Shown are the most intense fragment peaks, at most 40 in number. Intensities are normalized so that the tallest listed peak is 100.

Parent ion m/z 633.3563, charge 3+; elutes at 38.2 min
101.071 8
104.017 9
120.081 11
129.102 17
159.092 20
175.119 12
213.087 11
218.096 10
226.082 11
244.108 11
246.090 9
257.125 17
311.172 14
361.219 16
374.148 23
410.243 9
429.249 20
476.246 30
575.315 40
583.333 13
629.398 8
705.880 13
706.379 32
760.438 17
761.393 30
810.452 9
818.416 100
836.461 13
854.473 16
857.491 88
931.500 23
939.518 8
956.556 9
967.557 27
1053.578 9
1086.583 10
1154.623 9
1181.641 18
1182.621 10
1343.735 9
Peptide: AANIGKPTTLIGWVDSVR
Conf.: secure, 99%
Precursor mass error: +2.6 ppm
Backbone bonds with an ion: 10 of 17
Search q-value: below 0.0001
Taxon: Akkermansia muciniphila
Measured neutral mass: 1897.047 Da
Annotation:
mz,ion
175.119,y1
361.219,y3
476.246,y4
575.315,y5
761.393,y6
818.416,y7
931.500,y8
1343.735,y12
257.125,b3
854.473,b9
967.557,b10
836.461,b9-H2O
244.108,internal GW
159.092,immonium W

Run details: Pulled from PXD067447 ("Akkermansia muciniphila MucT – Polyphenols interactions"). The biological source of the sample is Akkermansia muciniphila ATCC BAA-835. Sample details: strain: MucT (ATCC BAA-835); material: cells; medium: basal medium; treatment: vehicle control; time: 12 h. The peptides come from proteins digested with trypsin. MS2 spectra: HCD, acquired on Orbitrap Exploris 480.